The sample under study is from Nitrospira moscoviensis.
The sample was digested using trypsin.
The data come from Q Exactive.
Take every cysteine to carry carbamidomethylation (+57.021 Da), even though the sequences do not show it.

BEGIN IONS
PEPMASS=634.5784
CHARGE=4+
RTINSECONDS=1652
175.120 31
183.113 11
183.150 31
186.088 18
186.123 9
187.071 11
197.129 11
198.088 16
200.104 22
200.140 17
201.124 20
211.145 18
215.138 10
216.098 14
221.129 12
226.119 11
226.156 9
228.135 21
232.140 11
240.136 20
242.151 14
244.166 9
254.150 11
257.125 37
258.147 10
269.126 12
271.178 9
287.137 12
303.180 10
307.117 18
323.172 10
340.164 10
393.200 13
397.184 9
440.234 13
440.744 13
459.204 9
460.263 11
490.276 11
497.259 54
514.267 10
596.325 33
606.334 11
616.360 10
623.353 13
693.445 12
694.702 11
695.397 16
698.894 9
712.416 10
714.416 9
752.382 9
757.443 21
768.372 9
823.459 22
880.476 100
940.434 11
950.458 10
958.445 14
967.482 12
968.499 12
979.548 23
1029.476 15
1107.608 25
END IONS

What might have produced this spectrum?
AGQMAGGTVAGGAIGSAAGAVGGAVVGHAGR - high, 99%

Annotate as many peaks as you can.
- y1+, 175.120
- int. TV-H2O, 183.113
- int. GQ, 186.088
- int. GGT-H2O, 198.088
- int. AAG, 200.104
- int. TV, 201.124
- int. GGT, 216.098
- int. VAG, 228.135
- y2+, 232.140
- int. GTV-H2O, 240.136
- int. GAI, 242.151
- b3+, 257.125
- int. GTV, 258.147
- int. AGGT, 287.137
- y3+, 303.180
- y4+, 440.234
- y10++, 440.744
- b5+, 459.204
- y11++, 490.276
- y5+, 497.259
- y6+, 596.325
- y7+, 695.397
- y9+, 823.459
- y10+, 880.476
- b12-H2O+, 940.434
- b12+, 958.445
- y11+, 979.548
- b13+, 1029.476
- y13+, 1107.608